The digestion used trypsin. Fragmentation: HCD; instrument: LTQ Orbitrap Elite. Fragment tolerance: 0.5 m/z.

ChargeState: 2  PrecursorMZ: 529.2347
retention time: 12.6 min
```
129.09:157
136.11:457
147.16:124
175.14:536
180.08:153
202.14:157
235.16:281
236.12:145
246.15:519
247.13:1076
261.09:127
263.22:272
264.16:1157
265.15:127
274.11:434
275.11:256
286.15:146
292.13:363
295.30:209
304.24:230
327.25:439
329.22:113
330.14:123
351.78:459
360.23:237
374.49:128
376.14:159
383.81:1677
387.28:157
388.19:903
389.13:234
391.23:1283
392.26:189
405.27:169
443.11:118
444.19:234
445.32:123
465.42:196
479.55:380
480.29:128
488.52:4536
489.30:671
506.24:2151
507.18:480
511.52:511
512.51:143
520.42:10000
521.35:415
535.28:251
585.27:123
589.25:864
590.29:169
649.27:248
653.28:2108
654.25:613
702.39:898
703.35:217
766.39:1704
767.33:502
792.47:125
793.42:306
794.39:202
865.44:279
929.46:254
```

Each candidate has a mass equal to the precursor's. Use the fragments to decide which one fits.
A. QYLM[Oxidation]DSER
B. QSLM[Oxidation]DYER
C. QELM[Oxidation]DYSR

A, i.e. QYLM[Oxidation]DSER. The number of matched b and y ions is 12 for A, 6 for B and 3 for C.

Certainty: secure
Fragment ions:
mz,ion
175.14,y1
304.24,y2
391.23,y3
506.24,y4
653.28,y5
327.25,y5++
766.39,y6
383.81,y6++
929.46,y7
292.13,b2
274.11,b2-H2O
388.19,b3-NH3
535.28,b4-NH3
649.27,b5-H2O
865.44,b7-H2O
264.16,a2
520.42,prec-H2O++
136.11,imm(Y)
389.13,b3-NH3 M+1
392.26,y3 M+1
507.18,y4 M+1
654.25,y5 M+1
767.33,y6 M+1